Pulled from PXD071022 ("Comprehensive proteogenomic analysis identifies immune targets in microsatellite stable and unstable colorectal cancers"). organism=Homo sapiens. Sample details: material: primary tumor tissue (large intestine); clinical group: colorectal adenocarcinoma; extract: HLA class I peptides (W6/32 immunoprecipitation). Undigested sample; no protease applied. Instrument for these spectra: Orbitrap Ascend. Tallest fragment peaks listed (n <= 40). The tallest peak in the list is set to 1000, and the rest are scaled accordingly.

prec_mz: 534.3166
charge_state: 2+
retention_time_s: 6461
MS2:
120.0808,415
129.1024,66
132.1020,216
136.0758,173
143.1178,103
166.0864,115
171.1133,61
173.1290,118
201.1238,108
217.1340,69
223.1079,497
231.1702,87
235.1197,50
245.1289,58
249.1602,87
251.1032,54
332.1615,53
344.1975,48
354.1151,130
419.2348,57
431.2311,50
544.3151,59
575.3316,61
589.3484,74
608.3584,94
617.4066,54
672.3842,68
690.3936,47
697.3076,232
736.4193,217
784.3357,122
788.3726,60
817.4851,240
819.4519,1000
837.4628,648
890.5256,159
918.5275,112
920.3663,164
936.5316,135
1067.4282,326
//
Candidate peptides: {"FPHLLQTVL": "99%"}
Mods: none
Molecular formula: C52H82N12O12
Calculated mass: 1066.6175 Da
Error: +1.1 ppm
Explained intensity: 54%
Taxon: Homo sapiens
What each peak is: 132.1020 y1 +L | 231.1702 y2 +V | 245.1289 b2 +FP | 608.3584 b5 +HLL | 736.4193 b6 +Q | 837.4628 b7 +T | 419.2348 b7 2+ | 936.5316 b8 +V | 819.4519 b7-H2O | 918.5275 b8-H2O | 217.1340 a2 | 173.1290 int. TV-CO | 201.1238 int. TV | 235.1197 int. PH | 589.3484 int. PHLLQ | 690.3936 int. PHLLQT | 120.0808 imm. F